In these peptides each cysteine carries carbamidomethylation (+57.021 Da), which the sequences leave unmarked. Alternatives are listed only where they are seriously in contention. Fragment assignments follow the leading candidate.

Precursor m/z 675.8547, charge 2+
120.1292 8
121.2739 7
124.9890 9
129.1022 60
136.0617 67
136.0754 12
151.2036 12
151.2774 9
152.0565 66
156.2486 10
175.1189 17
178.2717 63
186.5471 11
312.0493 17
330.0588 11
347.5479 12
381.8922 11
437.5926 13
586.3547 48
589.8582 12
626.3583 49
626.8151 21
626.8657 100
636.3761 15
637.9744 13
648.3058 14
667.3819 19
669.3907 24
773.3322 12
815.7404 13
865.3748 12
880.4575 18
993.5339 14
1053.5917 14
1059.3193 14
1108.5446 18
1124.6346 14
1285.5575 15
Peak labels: 586.3547 (y6), 880.4575 (y8 +LT[+79.9663]), 993.5339 (y9 +I), 1108.5446 (y10 +D), 129.1022 (y1-H2O), 669.3907 (y7-H3PO4), 1124.6346 (y11-H3PO4), 667.3819 (b6-H3PO4), 626.8657 (precursor-H3PO4++)
Candidate sequences: {"KNDILT[+79.9663]PLSAAK": 0.99}
Modified residues: phosphorylation on T6 | Mass error: -0.5 ppm | Backbone bonds with an ion: 4 of 11 | Precursor neutral mass: 1349.695 Da | Stretches of unproven order: K1-N2, L5-T6, P7-K12

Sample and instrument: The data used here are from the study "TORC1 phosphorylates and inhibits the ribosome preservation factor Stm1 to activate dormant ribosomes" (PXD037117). Species listed for the study: Saccharomyces cerevisiae and Homo sapiens. Experimental condition: extract: phosphopeptides (Fe(III)-IMAC enrichment). Acquisition instrument: Orbitrap Fusion Lumos.